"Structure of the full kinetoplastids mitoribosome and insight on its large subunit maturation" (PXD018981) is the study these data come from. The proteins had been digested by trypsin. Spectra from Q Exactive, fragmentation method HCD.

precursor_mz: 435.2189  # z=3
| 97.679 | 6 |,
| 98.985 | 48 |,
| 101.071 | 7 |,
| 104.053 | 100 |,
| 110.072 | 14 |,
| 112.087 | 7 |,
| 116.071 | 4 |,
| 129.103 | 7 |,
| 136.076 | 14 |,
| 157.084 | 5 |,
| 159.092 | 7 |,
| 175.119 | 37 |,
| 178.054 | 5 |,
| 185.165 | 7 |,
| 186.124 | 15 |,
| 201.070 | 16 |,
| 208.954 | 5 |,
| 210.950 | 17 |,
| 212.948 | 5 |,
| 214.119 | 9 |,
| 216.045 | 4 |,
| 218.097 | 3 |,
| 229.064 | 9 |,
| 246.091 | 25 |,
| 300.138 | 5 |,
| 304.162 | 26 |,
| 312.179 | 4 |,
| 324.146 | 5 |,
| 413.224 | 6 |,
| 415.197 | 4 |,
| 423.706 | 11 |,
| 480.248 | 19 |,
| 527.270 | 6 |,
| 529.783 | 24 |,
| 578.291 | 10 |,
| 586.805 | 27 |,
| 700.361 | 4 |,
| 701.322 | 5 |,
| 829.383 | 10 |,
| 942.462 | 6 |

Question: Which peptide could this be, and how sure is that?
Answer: MNVIQEREER (confidence 99%)

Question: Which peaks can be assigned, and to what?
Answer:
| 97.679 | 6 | ?,
| 98.985 | 48 | ?,
| 101.071 | 7 | Q immonium,
| 104.053 | 100 | M immonium,
| 110.072 | 14 | ?,
| 112.087 | 7 | R-NH3 immonium,
| 116.071 | 4 | ?,
| 129.103 | 7 | ?,
| 136.076 | 14 | ?,
| 157.084 | 5 | ?,
| 159.092 | 7 | ?,
| 175.119 | 37 | y1+,
| 178.054 | 5 | ?,
| 185.165 | 7 | ?,
| 186.124 | 15 | NV-CO internal,
| 201.070 | 16 | ?,
| 208.954 | 5 | ?,
| 210.950 | 17 | ?,
| 212.948 | 5 | ?,
| 214.119 | 9 | NV internal,
| 216.045 | 4 | ?,
| 218.097 | 3 | a2+,
| 229.064 | 9 | b2-NH3+,
| 246.091 | 25 | b2+,
| 300.138 | 5 | ?,
| 304.162 | 26 | y2+,
| 312.179 | 4 | ?,
| 324.146 | 5 | ?,
| 413.224 | 6 | ?,
| 415.197 | 4 | y3-H2O+,
| 423.706 | 11 | y6++,
| 480.248 | 19 | y7++,
| 527.270 | 6 | ?,
| 529.783 | 24 | y8++,
| 578.291 | 10 | y9-NH3++,
| 586.805 | 27 | y9++,
| 700.361 | 4 | ?,
| 701.322 | 5 | y5-NH3+,
| 829.383 | 10 | y6-NH3+,
| 942.462 | 6 | y7-NH3+

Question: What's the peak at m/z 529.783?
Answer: m/z 529.783 is assigned as y8++, that is, the last 8 residues (VIQEREER), charge 2+.

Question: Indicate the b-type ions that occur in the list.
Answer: b2.

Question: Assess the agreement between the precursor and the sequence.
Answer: Error -0.1 ppm vs. calculated m/z 435.2190.

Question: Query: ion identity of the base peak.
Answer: m/z 104.053 is assigned as M immonium, that is, the immonium ion of methionine.